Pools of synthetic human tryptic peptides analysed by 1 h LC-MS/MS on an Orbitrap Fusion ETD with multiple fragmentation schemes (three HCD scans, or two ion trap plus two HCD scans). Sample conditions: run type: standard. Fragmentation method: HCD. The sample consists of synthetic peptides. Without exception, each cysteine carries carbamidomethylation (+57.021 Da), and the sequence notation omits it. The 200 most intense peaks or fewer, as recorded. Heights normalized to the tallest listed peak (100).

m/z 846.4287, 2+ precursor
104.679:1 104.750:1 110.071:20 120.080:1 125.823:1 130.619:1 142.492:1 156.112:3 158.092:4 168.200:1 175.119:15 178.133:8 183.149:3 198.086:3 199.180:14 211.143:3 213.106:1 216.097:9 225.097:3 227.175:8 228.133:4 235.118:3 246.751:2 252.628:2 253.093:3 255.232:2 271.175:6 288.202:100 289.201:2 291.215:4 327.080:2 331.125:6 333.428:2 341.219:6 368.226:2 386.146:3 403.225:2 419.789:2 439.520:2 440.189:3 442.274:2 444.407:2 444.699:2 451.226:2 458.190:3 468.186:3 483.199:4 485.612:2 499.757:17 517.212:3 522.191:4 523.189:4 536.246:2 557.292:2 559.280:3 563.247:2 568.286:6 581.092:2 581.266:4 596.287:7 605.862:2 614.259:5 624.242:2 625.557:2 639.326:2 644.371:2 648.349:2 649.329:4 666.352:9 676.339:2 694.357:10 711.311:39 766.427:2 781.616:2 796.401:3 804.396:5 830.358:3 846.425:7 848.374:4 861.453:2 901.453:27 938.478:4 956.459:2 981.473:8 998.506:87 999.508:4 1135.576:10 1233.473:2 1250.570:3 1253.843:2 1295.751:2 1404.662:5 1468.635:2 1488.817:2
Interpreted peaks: 175.119 (y1), 288.202 (y2), 403.225 (y3), 644.371 (y5), 804.396 (y6), 901.453 (y7), 451.226 (y7²⁺), 998.506 (y8), 499.757 (y8²⁺), 1135.576 (y9), 568.286 (y9²⁺), 1250.570 (y10), 227.175 (b2), 341.219 (b3), 557.292 (b5), 694.357 (b6), 1404.662 (b12), 158.092 (y1-NH3), 271.175 (y2-NH3), 981.473 (y8-NH3), 559.280 (y9-H2O²⁺), 676.339 (b6-H2O), 199.180 (a2), 666.352 (a6), 846.425 (prec²⁺), 198.086 (int. NT-H2O), 216.097 (int. NT), 225.097 (int. DH-CO), 228.133 (int. LN), 235.118 (int. HP), 253.093 (int. DH), 331.125 (int. NTD), 386.146 (int. PCQ), 468.186 (int. NTDH), 483.199 (int. PPCQ), 596.287 (int. PPCQL), 614.259 (int. PCQLD), 711.311 (int. PPCQLD), 110.071 (imm. H), 999.508 (y8 isotope)
Call: LLNTDHPPCQLDIR (prob. 99%)
PTMs: only the fixed ones; Elemental formula: C72H118N22O23S; Share of listed intensity explained: 78%; Bond coverage: 11 of 13